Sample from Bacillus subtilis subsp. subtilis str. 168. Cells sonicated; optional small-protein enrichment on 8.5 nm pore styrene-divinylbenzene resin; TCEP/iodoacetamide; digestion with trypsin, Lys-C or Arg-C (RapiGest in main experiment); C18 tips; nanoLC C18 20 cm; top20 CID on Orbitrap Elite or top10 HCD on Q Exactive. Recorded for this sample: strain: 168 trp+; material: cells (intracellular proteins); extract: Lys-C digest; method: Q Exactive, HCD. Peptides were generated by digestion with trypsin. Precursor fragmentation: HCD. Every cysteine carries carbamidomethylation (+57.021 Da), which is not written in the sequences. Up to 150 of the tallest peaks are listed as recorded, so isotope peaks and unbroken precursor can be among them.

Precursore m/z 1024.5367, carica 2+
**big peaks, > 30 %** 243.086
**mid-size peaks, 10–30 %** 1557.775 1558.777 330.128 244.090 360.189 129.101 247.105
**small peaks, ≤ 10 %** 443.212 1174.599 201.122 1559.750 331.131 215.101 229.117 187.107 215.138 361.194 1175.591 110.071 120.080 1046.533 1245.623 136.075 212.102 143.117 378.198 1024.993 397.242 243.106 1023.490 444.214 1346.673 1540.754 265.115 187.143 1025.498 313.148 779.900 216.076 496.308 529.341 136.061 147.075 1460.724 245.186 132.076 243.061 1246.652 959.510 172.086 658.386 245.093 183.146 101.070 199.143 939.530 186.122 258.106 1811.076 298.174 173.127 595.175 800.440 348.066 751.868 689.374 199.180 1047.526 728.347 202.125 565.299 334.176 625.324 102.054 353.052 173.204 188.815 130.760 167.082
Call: YTLLPNTAGASTAEEAVRIA
Probability correct: 0.99
Theoretical neutral mass: 2047.0586 Da | Bonds covered: 11 of 19 | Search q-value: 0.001 | Protein: Thiazole synthase (thiG, O31618) | Protein positions: 66-85 | Species: Bacillus subtilis | Observed mass: 2047.059 Da | Order taken from the database: Y1-T2, G9-A10, T12-E14, A16-A20
Annotation:
102.05  E immonium
136.08  Y immonium
247.11  b2-18
265.12  b2
313.15  internal PNT
330.13  internal AEE
331.13  internal AEE 13C
360.19  b3-18
361.19  b3-18 13C
378.20  b3
529.34  y5
658.39  y6
959.51  y9
1046.53  y10
1174.60  y12
1245.62  y13
1346.67  y14
1460.72  y15
1540.75  y16-17
1557.78  y16
1558.78  y16 13C